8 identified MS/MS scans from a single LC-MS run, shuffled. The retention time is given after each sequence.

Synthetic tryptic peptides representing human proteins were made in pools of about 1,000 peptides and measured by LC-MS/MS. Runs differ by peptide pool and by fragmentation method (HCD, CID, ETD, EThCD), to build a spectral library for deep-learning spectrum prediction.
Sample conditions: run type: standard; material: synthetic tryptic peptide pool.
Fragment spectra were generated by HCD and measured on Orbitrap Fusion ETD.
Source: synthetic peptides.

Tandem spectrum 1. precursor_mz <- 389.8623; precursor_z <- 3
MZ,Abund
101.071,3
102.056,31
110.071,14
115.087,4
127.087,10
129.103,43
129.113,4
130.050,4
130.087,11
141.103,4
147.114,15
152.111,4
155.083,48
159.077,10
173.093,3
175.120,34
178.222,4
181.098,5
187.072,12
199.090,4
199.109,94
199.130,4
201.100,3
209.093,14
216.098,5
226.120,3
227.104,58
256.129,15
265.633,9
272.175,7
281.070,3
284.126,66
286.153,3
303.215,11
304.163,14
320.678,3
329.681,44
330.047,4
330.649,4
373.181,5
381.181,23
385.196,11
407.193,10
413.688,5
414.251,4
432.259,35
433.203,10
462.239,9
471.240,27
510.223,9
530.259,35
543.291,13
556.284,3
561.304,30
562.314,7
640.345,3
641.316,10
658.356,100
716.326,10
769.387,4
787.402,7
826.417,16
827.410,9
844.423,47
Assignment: PEPGEPEERK
Posterior probability: 99%
Peaks accounted for:
y1+ 147.114
y2+ 303.215
y2++ 152.111
y3+ 432.259
y4+ 561.304
y5+ 658.356
y5++ 329.681
y6+ 787.402
y7+ 844.423
y8++ 471.240
b2+ 227.104
b4+ 381.181
b5+ 510.223
y1-H2O+ 129.103
y1-NH3+ 130.087
y3-H2O+ 414.251
y4-H2O+ 543.291
y5-H2O+ 640.345
y5-H2O++ 320.678
y6-H2O+ 769.387
y6-H2O++ 385.196
y7-H2O+ 826.417
y8-H2O++ 462.239
b2-H2O+ 209.093
a2+ 199.109
internal-PG-CO 127.087
internal-PG 155.083
internal-GE-CO 159.077
internal-GE 187.072
internal-EPG 284.126
internal-ER 286.153
immonium E 102.056
immonium R 129.113
y4+ iso1 562.314
y7-H2O+ iso1 827.410
RT (min): 11.6

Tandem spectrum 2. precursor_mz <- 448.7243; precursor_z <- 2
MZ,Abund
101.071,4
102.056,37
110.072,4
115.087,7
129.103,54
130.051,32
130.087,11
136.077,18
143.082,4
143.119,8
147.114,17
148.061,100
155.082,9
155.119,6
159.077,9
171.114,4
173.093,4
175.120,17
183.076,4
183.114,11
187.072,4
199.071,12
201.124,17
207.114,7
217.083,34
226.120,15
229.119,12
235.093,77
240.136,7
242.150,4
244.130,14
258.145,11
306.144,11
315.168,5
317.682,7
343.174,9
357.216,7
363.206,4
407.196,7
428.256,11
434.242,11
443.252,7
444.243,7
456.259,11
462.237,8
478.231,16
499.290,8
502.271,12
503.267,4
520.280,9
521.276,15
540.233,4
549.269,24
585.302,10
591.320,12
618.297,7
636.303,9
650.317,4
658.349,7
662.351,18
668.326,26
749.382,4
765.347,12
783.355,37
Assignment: LDKYAASE
Posterior probability: 99%
Peaks accounted for:
y1+ 148.061
y2+ 235.093
y5+ 540.233
y6+ 668.326
y7+ 783.355
b2+ 229.119
b3+ 357.216
b4+ 520.280
b5+ 591.320
b6+ 662.351
b7+ 749.382
y1-H2O+ 130.051
y2-H2O+ 217.083
y6-H2O+ 650.317
y7-H2O+ 765.347
b4-H2O+ 502.271
a2+ 201.124
internal-AA-CO 115.087
internal-AA 143.082
internal-AS 159.077
internal-DK 244.130
internal-YAA 306.144
internal-KYA 363.206
internal-DKY 407.196
internal-KYAA 434.242
internal-DKYA 478.231
immonium E 102.056
immonium Y 136.077
b4-H2O+ iso1 503.267
RT (min): 16.5

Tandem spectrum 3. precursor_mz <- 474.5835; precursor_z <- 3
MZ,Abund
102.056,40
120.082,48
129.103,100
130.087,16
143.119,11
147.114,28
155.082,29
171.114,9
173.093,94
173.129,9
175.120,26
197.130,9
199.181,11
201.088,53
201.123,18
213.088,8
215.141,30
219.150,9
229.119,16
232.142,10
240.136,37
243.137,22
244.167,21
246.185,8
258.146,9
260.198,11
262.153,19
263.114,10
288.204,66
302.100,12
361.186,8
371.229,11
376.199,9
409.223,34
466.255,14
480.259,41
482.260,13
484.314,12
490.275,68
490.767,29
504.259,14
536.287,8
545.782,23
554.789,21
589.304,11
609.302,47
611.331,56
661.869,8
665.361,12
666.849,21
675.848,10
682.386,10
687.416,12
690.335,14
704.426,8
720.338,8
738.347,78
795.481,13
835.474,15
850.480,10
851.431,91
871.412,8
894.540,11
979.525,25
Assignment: AELEKLEEAFSR
Posterior probability: 99%
Peaks accounted for:
y1+ 175.120
y2+ 262.153
y3+ 409.223
y4+ 480.259
y5+ 609.302
y6+ 738.347
y7+ 851.431
y8+ 979.525
y9++ 554.789
y10++ 611.331
y11++ 675.848
b2+ 201.088
y6-H2O+ 720.338
y9-H2O++ 545.782
y11-H2O++ 666.849
a2+ 173.093
internal-EL-CO 215.141
internal-EK-H2O 240.136
internal-EL 243.137
internal-EK 258.146
internal-LEK 371.229
internal-LEKL 484.314
immonium E 102.056
immonium F 120.082
RT (min): 41.6

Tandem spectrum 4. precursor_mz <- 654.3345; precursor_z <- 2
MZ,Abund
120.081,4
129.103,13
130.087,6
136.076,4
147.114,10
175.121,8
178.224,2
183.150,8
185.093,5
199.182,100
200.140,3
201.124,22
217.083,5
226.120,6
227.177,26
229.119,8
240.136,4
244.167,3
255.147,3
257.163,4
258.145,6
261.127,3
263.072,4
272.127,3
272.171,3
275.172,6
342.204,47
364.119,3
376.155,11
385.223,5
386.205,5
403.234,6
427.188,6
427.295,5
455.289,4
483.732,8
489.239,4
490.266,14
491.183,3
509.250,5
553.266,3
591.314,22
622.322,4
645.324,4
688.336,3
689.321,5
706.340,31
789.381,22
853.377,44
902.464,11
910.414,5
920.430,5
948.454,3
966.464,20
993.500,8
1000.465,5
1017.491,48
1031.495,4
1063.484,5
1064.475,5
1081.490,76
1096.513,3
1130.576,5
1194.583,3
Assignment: LIDIM[+15.9949]DTSQQK
Posterior probability: 99%
Peaks accounted for:
y1+ 147.114
y2+ 275.172
y3+ 403.234
y4+ 490.266
y5+ 591.314
y6+ 706.340
y7+ 853.377
y7++ 427.188
y8+ 966.464
y8++ 483.732
y9+ 1081.490
y10+ 1194.583
b2+ 227.177
b3+ 342.204
b4+ 455.289
y1-H2O+ 129.103
y1-NH3+ 130.087
y2-H2O+ 257.163
y2-NH3+ 258.145
y3-H2O+ 385.223
y3-NH3+ 386.205
y6-H2O+ 688.336
y6-NH3+ 689.321
y7-CH4SO+ 789.381
y8-CH4SO+ 902.464
y8-H2O+ 948.454
y9-CH4SO+ 1017.491
y9-H2O+ 1063.484
y10-CH4SO+ 1130.576
a2+ 199.182
a4+ 427.295
precursor-H2O++ 645.324
internal-ID-CO 201.124
internal-DT 217.083
internal-ID 229.119
internal-IM[+15.9949] 261.127
internal-M[+15.9949]D 263.072
internal-M[+15.9949]DT 364.119
internal-DIM[+15.9949] 376.155
internal-IDIM[+15.9949] 489.239
internal-DIM[+15.9949]D 491.183
y9-H2O+ iso1 1064.475
RT (min): 28.8

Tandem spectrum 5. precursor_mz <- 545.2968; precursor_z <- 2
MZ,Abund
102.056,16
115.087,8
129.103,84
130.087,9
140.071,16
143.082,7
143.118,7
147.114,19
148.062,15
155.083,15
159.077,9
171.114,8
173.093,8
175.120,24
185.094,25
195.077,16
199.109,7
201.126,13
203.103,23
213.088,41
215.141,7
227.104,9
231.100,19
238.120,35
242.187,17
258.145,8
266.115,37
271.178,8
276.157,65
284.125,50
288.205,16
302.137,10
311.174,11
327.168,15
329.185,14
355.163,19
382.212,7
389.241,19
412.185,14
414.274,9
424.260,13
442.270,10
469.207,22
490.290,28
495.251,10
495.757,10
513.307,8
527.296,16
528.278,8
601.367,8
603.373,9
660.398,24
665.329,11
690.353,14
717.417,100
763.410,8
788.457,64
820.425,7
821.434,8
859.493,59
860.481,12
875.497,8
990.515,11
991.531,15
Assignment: ETAAGGLTLKE
Posterior probability: 99%
Peaks accounted for:
y1+ 148.062
y2+ 276.157
y3+ 389.241
y4+ 490.290
y5+ 603.373
y6+ 660.398
y7+ 717.417
y8+ 788.457
y9+ 859.493
b2+ 231.100
b3+ 302.137
y2-H2O+ 258.145
b2-H2O+ 213.088
b3-H2O+ 284.125
b4-H2O+ 355.163
b5-H2O+ 412.185
b6-H2O+ 469.207
a1+ 102.056
a2+ 203.103
internal-AA-CO 115.087
internal-AA 143.082
internal-GL-CO 143.118
internal-TA-H2O 155.083
internal-GL 171.114
internal-TA 173.093
internal-LT 215.141
internal-LK 242.187
internal-GGLT 329.185
RT (min): 29.4

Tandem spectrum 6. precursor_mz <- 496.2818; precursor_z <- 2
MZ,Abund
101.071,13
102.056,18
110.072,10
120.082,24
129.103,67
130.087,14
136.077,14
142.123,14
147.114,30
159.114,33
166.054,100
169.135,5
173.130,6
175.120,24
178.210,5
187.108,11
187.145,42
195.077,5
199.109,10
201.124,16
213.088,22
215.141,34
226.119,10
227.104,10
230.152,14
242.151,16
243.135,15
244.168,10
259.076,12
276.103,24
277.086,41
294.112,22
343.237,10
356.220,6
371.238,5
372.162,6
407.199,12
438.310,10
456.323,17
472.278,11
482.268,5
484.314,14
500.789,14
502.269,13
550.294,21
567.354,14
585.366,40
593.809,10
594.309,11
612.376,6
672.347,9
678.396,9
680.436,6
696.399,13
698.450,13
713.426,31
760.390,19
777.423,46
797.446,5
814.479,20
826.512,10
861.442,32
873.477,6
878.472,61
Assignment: ITKLELQM[+15.9949]
Posterior probability: 99%
Peaks accounted for:
y1+ 166.054
y2+ 294.112
y3+ 407.199
y6+ 777.423
y7+ 878.472
b2+ 215.141
b3+ 343.237
b4+ 456.323
b5+ 585.366
b6+ 698.450
b7+ 826.512
y2-H2O+ 276.103
y2-NH3+ 277.086
y6-CH4SO+ 713.426
y6-NH3+ 760.390
y7-CH4SO+ 814.479
y7-NH3+ 861.442
b4-H2O+ 438.310
b5-H2O+ 567.354
b6-H2O+ 680.436
a2+ 187.145
internal-TK 230.152
internal-LQ 242.151
internal-LE 243.135
internal-LEL 356.220
internal-KLE 371.238
internal-TKLE 472.278
internal-KLEL 484.314
immonium Q 101.071
immonium E 102.056
RT (min): 29.6

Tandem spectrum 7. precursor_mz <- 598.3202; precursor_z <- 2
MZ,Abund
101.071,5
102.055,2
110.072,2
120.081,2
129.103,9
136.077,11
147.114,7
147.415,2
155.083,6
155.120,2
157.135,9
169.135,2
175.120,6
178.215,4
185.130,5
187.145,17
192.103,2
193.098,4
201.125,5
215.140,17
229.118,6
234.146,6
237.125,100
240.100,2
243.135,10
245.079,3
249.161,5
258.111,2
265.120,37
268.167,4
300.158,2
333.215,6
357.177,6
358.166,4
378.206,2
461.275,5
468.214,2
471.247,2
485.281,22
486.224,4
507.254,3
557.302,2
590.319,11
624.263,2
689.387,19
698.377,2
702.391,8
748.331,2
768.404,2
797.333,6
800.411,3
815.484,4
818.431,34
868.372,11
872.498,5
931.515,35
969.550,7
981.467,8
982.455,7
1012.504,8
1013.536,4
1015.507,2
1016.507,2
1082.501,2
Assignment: TYIEVEQVSK
Posterior probability: 99%
Peaks accounted for:
y1+ 147.114
y2+ 234.146
y3+ 333.215
y4+ 461.275
y5+ 590.319
y6+ 689.387
y7+ 818.431
y8+ 931.515
b2+ 265.120
b3+ 378.206
y1-H2O+ 129.103
a2+ 237.125
internal-EV-CO 201.125
internal-IE-CO 215.140
internal-EV 229.118
internal-EQ-H2O 240.100
internal-IE 243.135
internal-EQ 258.111
internal-VEQ 357.177
internal-EVE 358.166
internal-IEVE 471.247
internal-EVEQ 486.224
immonium Q 101.071
immonium E 102.055
immonium Y 136.077
RT (min): 29.8

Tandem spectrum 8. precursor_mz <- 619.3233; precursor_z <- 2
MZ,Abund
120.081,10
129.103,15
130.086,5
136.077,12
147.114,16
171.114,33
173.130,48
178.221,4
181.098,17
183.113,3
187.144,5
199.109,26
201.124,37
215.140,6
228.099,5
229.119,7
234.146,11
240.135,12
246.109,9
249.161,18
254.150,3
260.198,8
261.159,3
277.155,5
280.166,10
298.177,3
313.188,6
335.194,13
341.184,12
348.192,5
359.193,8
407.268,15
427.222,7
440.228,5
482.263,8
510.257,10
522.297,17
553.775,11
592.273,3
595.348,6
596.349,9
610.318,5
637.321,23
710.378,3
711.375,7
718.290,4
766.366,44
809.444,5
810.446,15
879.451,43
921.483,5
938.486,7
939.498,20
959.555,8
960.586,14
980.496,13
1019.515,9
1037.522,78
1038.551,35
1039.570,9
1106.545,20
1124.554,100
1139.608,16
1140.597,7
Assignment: ISGTLEDDFLK
Posterior probability: 99%
Peaks accounted for:
y1+ 147.114
y2+ 260.198
y3+ 407.268
y4+ 522.297
y5+ 637.321
y6+ 766.366
y7+ 879.451
y7++ 440.228
y8+ 980.496
y9+ 1037.522
y10+ 1124.554
b2+ 201.124
b4+ 359.193
y1-H2O+ 129.103
y1-NH3+ 130.086
y9-H2O+ 1019.515
y9-H2O++ 510.257
y10-H2O+ 1106.545
y10-H2O++ 553.775
b2-H2O+ 183.113
b3-H2O+ 240.135
b4-H2O+ 341.184
a2+ 173.130
precursor-H2O++ 610.318
internal-TL-CO 187.144
internal-TL 215.140
internal-SGT-H2O 228.099
internal-SGT 246.109
internal-FL 261.159
immonium F 120.081
RT (min): 42.6